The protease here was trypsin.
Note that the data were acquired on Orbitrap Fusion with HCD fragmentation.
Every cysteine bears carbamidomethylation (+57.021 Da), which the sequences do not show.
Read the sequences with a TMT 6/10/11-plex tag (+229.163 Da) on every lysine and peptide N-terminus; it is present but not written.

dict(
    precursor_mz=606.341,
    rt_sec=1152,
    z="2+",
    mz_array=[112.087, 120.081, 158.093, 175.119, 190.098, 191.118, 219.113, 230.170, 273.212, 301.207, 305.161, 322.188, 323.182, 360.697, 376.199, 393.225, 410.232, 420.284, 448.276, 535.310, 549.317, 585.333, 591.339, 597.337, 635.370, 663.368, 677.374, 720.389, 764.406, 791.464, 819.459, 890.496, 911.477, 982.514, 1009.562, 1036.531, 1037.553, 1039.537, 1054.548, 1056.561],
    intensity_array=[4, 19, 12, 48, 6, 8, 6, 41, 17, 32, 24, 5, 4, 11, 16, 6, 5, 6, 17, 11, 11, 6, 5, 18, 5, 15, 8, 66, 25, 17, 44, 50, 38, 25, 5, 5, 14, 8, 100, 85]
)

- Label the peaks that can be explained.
  b5 = 720.39 | b7 = 890.50 | y1 = 175.12 | b6 = 819.46 | cleaved tag = 230.17 | y8 = 911.48 | b1 = 301.21 | y7 = 764.41 | y2-NH3 = 305.16 | immonium F = 120.08 | parent-H2O²⁺ = 597.34 | a6 = 791.46 | b2 = 448.28 | a1 = 273.21 | y3-NH3 = 376.20 | b4 = 663.37 | y1-NH3 = 158.09 | b3 = 535.31 | y5 = 549.32 | y6 = 677.37 | int AF-CO = 191.12 | int AF = 219.11 | a2 = 420.28 | y3 = 393.23 | y2 = 322.19 | a4 = 635.37 | immonium R-NH3 = 112.09

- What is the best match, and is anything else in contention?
  AFSQGVAFR
How sure: firm, 99%
Not ruled out: n/a